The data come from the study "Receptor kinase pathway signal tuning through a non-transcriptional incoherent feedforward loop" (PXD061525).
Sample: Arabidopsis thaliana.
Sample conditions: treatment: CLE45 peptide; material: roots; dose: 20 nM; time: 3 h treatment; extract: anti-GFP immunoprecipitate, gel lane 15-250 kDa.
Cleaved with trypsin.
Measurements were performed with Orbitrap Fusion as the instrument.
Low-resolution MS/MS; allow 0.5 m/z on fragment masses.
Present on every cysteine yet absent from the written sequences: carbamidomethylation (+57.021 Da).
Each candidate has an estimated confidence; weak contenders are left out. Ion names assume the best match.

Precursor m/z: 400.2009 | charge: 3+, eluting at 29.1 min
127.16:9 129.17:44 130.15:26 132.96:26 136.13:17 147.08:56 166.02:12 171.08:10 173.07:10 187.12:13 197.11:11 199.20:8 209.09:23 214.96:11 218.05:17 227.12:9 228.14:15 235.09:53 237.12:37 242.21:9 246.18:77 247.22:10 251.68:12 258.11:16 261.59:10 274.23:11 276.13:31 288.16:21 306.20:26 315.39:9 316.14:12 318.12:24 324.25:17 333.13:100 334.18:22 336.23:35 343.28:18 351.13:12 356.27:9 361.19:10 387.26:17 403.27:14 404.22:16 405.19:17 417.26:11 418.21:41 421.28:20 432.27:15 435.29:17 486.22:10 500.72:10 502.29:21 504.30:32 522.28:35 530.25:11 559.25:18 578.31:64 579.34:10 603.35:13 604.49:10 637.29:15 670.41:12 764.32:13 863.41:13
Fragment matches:
- y1-H2O, 129.17
- y1, 147.08
- a2, 171.08
- b2, 199.20
- y2-H2O, 228.14
- y2, 246.18
- b5²⁺, 261.59
- b3, 336.23
- y3, 361.19
- b4-H2O, 417.26
- y4, 418.21
- y8²⁺, 432.27
- b4, 435.29
- y9²⁺, 500.72
- b5-H2O, 504.30
- b5, 522.28
- y5, 578.31
- y5 iso1, 579.34
- b6-H2O, 603.35
- y7, 764.32
- y8, 863.41
Candidate sequences: {"TPHVSVCGDVK": "99%"}
Molecular formula: C50H83N15O17S | Theoretical neutral mass: 1197.5812 Da | Bonds covered: 9 of 10